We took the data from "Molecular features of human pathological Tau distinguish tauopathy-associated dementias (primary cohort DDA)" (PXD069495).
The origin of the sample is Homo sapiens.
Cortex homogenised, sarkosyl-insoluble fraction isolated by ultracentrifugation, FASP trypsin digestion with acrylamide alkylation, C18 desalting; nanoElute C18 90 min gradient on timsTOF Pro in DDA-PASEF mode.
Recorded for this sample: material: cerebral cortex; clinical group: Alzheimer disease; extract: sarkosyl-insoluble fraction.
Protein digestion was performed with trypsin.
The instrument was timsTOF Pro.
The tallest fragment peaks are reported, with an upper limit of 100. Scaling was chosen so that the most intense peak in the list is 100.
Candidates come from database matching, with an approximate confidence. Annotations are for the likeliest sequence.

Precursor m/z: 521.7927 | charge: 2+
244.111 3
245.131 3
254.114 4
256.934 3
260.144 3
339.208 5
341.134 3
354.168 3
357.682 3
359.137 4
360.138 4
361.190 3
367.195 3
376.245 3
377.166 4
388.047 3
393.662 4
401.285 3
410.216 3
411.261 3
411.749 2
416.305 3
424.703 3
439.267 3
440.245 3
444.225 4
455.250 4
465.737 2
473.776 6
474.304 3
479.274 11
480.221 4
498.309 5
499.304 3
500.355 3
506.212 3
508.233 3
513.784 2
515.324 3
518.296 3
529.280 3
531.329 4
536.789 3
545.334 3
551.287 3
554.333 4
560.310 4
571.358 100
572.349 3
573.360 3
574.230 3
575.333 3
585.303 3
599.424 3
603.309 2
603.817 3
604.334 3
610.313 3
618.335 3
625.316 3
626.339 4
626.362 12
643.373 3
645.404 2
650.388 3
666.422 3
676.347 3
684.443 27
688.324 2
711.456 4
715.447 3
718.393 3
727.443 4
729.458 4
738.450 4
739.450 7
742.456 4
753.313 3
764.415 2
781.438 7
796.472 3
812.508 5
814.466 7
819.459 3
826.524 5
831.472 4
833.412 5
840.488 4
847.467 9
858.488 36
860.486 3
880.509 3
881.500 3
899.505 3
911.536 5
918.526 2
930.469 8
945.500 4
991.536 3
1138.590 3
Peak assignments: 571.358 -> y5, 858.488 -> y7, 684.443 -> y6, 781.438 -> b7, 554.333 -> y5-17, 359.137 -> b3, 474.304 -> y4
Plausible peptides:
* SPC[Propionamide]LPVLSR | high, 99%
Monoisotopic mass: 1041.5641 Da
Share of listed intensity explained: 35%
Backbone bonds with an ion: 5 of 8
From protein: Importin subunit alpha-7 (KPNA6, O60684)
Protein positions: 251-259
Termini: one end was not made by the enzyme
Order taken from the database: S1-P2, V6-L7, S8-R9